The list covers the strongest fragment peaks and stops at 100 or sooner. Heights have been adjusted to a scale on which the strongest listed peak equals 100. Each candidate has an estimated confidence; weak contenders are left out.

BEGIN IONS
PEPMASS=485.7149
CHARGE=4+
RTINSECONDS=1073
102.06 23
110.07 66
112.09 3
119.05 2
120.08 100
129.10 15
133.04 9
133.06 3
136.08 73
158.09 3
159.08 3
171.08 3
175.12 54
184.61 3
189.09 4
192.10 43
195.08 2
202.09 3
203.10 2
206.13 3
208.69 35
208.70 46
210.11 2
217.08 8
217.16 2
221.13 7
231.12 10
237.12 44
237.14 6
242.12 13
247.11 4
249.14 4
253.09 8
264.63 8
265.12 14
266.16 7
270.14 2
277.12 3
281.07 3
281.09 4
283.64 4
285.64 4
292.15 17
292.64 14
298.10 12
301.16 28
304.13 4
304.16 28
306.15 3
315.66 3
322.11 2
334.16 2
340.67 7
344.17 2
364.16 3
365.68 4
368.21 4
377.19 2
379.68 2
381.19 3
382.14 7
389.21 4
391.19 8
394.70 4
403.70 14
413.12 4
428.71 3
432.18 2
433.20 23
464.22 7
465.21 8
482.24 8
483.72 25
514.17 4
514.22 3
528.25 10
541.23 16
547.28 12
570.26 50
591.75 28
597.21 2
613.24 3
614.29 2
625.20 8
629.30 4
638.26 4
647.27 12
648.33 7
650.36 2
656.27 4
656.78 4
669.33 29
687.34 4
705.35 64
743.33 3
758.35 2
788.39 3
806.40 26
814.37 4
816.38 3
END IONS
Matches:
#1 KHDTFETDC[+57.0215]HVHEER | 99%
Modified residues: carbamidomethylation on C9 | Molecular formula: C80H118N26O29S | Theoretical neutral mass: 1938.8279 Da | Backbone bonds with an ion: 13 of 14 | Order not shown by the fragments: K1-H2
What each peak is: [(102.06, "Imm-E"), (110.07, "Imm-H"), (112.09, "Imm-R-NH3"), (120.08, "Imm-F"), (133.04, "Imm-C(cam)"), (158.09, "y1-NH3"), (175.12, "y1"), (189.09, "internal-DT-CO"), (217.08, "internal-DT"), (237.14, "internal-HV"), (249.14, "b2-NH3"), (253.09, "internal-HD"), (266.16, "b2"), (277.12, "y4-NH3++"), (285.64, "y4++"), (298.10, "internal-C[+57.0215]H"), (304.16, "y2"), (306.15, "b5-H2O++"), (364.16, "b3-NH3"), (379.68, "b6++"), (381.19, "b3"), (394.70, "y6-H2O++"), (403.70, "y6++"), (413.12, "internal-DC[+57.0215]H"), (433.20, "y3"), (464.22, "b4-H2O"), (465.21, "b4-NH3"), (482.24, "b4"), (483.72, "y7++"), (514.17, "internal-TDC[+57.0215]H"), (541.23, "y8++"), (570.26, "y4"), (591.75, "y9++"), (629.30, "b5"), (647.27, "y10-H2O++"), (656.27, "y10++"), (656.78, "y10++ isotope"), (669.33, "y5"), (758.35, "b6"), (806.40, "y6")]
Looks chimeric with: YTGTGTVDR (2+, m/z 485.24): b2 265.12, y3 389.21, y5 547.28, y6 648.33, y7 705.35

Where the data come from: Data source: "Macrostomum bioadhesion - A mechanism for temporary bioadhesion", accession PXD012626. The sample is from Macrostomum lignano. Recorded for this sample: strain: DV1; material: tail tissue; extract: deglycosylated. The digesting enzyme was trypsin. Fragmentation by HCD; spectra measured on Q Exactive.